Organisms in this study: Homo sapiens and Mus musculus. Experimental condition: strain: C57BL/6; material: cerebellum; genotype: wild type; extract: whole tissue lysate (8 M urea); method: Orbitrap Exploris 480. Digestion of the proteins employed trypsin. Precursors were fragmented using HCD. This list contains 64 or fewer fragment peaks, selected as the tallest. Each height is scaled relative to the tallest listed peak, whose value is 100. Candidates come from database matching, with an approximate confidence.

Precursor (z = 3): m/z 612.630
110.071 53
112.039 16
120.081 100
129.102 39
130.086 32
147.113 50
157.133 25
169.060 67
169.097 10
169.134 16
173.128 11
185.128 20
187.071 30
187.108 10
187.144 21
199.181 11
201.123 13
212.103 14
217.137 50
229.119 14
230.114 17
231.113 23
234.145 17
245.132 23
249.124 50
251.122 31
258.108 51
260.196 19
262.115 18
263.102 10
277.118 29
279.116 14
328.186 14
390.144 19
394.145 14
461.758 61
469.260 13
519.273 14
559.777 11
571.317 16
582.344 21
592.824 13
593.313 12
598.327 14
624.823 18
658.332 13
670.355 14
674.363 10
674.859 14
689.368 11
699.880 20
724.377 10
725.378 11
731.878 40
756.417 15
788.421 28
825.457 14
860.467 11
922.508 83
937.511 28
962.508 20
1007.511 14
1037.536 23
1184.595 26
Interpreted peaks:
y1: 147.11
y2: 234.15
y5: 598.33
y7: 825.46
y8: 922.51
y8^2+: 461.76
y9: 1037.54
y9^2+: 519.27
y10: 1184.60
y11^2+: 658.33
b2: 277.12
y1-H2O: 129.10
y1-NH3: 130.09
b3-H2O: 390.14
a2: 249.12
internal-MFD: 394.15
internal-PNINHI: 689.37
imm(H): 110.07
imm(F): 120.08
Proposed peptide: EFMIMFDPNINHISK (confident)
Mods: none; Monoisotopic mass: 1834.8746 Da; Matched intensity: 43%; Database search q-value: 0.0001; Observed mass: 1834.868 Da